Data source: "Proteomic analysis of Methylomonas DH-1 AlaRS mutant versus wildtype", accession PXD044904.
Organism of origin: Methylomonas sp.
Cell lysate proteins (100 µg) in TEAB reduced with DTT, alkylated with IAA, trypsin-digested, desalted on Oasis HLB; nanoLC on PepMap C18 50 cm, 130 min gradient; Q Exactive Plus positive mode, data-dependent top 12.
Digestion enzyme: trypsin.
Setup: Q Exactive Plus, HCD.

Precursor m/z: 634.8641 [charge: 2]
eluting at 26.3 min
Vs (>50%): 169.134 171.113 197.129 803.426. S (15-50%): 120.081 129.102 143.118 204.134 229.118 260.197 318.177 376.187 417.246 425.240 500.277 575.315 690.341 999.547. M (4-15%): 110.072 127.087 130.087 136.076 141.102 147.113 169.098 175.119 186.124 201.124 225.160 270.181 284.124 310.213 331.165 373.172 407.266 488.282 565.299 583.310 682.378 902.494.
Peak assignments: nothing assigned
Possible sequences: no reliable match
Neutral mass: 1267.714 Da